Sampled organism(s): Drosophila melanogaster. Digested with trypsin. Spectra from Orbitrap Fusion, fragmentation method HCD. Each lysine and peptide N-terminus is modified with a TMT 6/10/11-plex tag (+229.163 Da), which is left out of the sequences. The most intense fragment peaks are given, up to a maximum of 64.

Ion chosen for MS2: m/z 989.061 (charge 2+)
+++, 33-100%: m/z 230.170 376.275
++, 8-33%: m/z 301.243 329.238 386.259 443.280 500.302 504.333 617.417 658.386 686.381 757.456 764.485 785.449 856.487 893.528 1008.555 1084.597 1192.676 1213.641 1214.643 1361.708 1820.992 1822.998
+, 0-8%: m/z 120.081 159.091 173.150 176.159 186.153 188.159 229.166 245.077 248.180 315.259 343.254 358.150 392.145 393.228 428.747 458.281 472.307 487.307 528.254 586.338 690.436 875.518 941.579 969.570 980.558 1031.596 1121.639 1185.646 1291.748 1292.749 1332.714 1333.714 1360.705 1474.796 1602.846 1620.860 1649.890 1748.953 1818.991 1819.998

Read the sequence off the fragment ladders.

Since the precursor at m/z 989.061 has charge 2+, its neutral mass is 1976.107 Da.

In the y series, reading runs from the C-terminus and begins at water plus a proton (19.018):
y1 376.275: +357.257 = K(+229.16)
y2 504.333: +128.058 = Q
y3 617.417: +113.084 = L/I
y4 764.485: +147.068 = F
y5 893.528: +129.043 = E
y6 1008.555: +115.027 = D
y7 1121.639: +113.084 = L/I
y8 1192.676: +71.037 = A
y9 1291.748: +99.072 = V
Final y -> MH+: 685.37 = unidentified residues

b ladder (N-terminus first), start = proton (1.007):
b1 329.238: +328.231 = V with the terminal +229.16
b2 386.259: +57.021 = G
b3 443.280: +57.021 = G
b4 500.302: +57.022 = G
b5 686.381: +186.079 = W
b6 785.449: +99.068 = V
b7 856.487: +71.038 = A
b8 969.570: +113.083 = L/I
b9 1084.597: +115.027 = D
b10 1213.641: +129.044 = E
b11 1360.705: +147.064 = F
Remainder from the last b ion to MH+ minus water: 598.40 = unidentified residues

Peptide: VGGGWVALDEFLQK | calculated mass: 1976.114 Da. These steps cannot tell L from I.

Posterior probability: 99%
Peak assignments:
| m/z | ion |
|---|---|
| 120.081 | imm(F) |
| 159.091 | imm(W) |
| 230.170 | tag ion |
| 245.077 | internal-DE |
| 301.243 | a1 |
| 329.238 | b1 |
| 358.150 | internal-GGGW |
| 376.275 | y1 |
| 386.259 | b2 |
| 392.145 | internal-DEF |
| 443.280 | b3 |
| 472.307 | a4 |
| 487.307 | y2-NH3 |
| 500.302 | b4 |
| 504.333 | y2 |
| 617.417 | y3 |
| 658.386 | a5 |
| 686.381 | b5 |
| 757.456 | a6 |
| 764.485 | y4 |
| 785.449 | b6 |
| 856.487 | b7 |
| 875.518 | y5-H2O |
| 893.528 | y5 |
| 941.579 | a8 |
| 969.570 | b8 |
| 980.558 | precursor-NH3++ |
| 1008.555 | y6 |
| 1084.597 | b9 |
| 1121.639 | y7 |
| 1185.646 | a10 |
| 1192.676 | y8 |
| 1213.641 | b10 |
| 1214.643 | b10 M+1 |
| 1291.748 | y9 |
| 1292.749 | y9 M+1 |
| 1332.714 | a11 |
| 1360.705 | b11 |
| 1361.708 | b11 M+1 |